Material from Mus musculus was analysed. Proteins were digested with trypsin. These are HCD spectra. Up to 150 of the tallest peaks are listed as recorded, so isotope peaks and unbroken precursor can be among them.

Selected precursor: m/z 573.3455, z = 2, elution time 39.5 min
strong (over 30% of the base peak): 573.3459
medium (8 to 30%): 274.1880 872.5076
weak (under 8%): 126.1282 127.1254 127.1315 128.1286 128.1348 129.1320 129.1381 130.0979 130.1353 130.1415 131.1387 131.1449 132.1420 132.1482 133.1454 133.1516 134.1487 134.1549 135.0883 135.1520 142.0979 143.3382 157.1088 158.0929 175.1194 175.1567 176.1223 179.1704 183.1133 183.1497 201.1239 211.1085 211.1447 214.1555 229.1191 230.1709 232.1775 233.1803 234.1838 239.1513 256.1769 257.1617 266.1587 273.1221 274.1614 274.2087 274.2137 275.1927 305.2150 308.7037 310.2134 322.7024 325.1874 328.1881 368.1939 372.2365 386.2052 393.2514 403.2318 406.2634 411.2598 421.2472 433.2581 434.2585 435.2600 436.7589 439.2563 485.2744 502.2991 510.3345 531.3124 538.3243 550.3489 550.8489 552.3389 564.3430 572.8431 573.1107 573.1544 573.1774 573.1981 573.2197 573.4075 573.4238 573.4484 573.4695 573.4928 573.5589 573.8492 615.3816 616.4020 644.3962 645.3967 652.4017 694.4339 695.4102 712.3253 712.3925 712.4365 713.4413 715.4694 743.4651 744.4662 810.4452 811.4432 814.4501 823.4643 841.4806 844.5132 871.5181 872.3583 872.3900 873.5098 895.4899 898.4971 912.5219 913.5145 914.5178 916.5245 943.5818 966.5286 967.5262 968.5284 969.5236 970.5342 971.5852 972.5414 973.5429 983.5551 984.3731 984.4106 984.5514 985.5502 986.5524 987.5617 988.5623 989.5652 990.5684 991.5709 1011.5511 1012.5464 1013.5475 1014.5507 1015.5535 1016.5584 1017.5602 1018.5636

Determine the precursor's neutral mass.
1144.676 Da, calculated as (m/z − 1.00728) × 2.

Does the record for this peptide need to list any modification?
The answer is yes: a TMTpro tag on the N-terminus.

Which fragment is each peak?
126.1282 reporter; 127.1254 reporter; 127.1315 reporter; 128.1286 reporter; 128.1348 reporter; 129.1320 reporter; 129.1381 reporter; 130.1353 reporter; 130.1415 reporter; 131.1387 reporter; 131.1449 reporter; 132.1420 reporter; 132.1482 reporter; 133.1454 reporter; 133.1516 reporter; 134.1487 reporter; 134.1549 reporter; 135.1520 reporter; 157.1088 y1-H2O; 158.0929 y1-NH3; 175.1194 y1; 176.1223 y1 isotope; 183.1497 int PI-CO; 201.1239 int VE-CO; 211.1085 int VE-H2O; 211.1447 int PI; 229.1191 int VE; 256.1769 y2-H2O; 257.1617 y2-NH3; 274.1880 y2; 275.1927 y2 isotope; 305.2150 tag ion; 310.2134 int PIV; 328.1881 int VEV; 386.2052 y3-NH3; 403.2318 y3; 406.2634 a1; 434.2585 b1; 435.2600 b1 isotope; 439.2563 int PIVE; 485.2744 y4-NH3; 502.2991 y4; 531.3124 b2; 538.3243 int PIVEV; 564.3430 parent-H2O++; 573.3459 parent++; 615.3816 y5; 616.4020 a3; 644.3962 b3; 645.3967 b3 isotope; 694.4339 y6-H2O; 695.4102 y6-NH3; 712.4365 y6; 713.4413 y6 isotope; 715.4694 a4; 743.4651 b4; 744.4662 b4 isotope; 844.5132 a5; 872.5076 b5; 873.5098 b5 isotope; 943.5818 a6; 971.5852 b6

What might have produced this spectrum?
[TMTpro]-EPIVEVR
Estimated confidence: confident, 99%

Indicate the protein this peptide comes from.
Neural cell adhesion molecule 1 (Ncam1, P13595), residues 776 to 782.

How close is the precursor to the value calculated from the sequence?
Computed m/z 573.3461, giving -1.1 ppm error.

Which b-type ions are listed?
b1, b2, b3, b4, b5 and b6.

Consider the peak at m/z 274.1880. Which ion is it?
Peak at m/z 274.1880, assigned y2: the last 2 residues (VR), charge 1+.